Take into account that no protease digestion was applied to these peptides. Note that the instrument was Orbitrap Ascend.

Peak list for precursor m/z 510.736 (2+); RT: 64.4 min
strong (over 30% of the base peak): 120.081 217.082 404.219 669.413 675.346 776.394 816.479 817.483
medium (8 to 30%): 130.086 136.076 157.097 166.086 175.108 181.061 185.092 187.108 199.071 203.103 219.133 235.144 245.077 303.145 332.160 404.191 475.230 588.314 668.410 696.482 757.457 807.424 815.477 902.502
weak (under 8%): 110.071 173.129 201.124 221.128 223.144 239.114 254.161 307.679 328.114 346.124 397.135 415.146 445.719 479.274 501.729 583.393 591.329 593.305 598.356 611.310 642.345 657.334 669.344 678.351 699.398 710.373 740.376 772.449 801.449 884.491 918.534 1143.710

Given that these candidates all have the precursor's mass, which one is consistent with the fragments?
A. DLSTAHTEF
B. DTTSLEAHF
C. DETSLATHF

C; DETSLATHF. The matched b and y ions number 1 for A, 3 for B and 9 for C.

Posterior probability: 0.99
Peak annotations:
  166.086 y1
  303.145 y2
  404.191 y3
  475.230 y4
  588.314 y5
  675.346 y6
  776.394 y7
  245.077 b2
  346.124 b3
  657.334 y6-H2O
  328.114 b3-H2O
  415.146 b4-H2O
  217.082 a2
  501.729 prec-H2O++
  110.071 H immonium
  120.081 F immonium